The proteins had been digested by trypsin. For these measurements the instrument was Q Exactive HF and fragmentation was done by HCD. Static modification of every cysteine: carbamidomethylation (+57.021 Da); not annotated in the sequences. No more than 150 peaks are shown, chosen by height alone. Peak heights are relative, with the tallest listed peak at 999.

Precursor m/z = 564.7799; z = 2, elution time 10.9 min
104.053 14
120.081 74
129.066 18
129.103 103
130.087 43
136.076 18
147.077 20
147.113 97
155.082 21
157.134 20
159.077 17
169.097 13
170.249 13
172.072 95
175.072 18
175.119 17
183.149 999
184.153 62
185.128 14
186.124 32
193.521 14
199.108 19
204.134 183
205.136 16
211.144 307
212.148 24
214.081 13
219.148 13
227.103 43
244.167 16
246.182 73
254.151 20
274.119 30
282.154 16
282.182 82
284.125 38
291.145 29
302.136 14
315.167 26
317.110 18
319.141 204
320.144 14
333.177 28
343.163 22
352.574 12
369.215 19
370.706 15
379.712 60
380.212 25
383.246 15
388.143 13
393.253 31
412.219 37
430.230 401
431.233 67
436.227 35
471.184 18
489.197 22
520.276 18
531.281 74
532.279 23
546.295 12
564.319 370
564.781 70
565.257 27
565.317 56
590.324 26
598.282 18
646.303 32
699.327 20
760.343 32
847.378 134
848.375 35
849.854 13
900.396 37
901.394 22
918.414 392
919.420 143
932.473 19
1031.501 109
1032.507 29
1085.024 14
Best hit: PIASNDTPEGK (prob. 0.99)
PTMs: none
Elemental formula: C47H77N13O19
Calculated mass: 1127.5459 Da
Stretches of unproven order: none
Assignments:
129.103	y1-H2O+
130.087	y1-NH3+
147.113	y1+
157.134	internal IA-CO
159.077	internal AS
183.149	a2+
184.153	a2+ isotope
185.128	internal IA
186.124	y2-H2O+
199.108	internal TP
204.134	y2+
205.136	y2+ isotope
211.144	b2+
212.148	b2+ isotope
227.103	internal PE
282.182	b3+
284.125	internal PEG
315.167	y3-H2O+
317.110	internal SND
333.177	y3+
369.215	b4+
388.143	internal ASND
412.219	y4-H2O+
430.230	y4+
431.233	y4+ isotope
531.281	y5+
564.781	parent++
598.282	b6+
646.303	y6+
699.327	b7+
760.343	y7+
847.378	y8+
848.375	y8+ isotope
900.396	y9-H2O+
901.394	y9-H2O+ isotope
918.414	y9+
919.420	y9+ isotope
1031.501	y10+
1032.507	y10+ isotope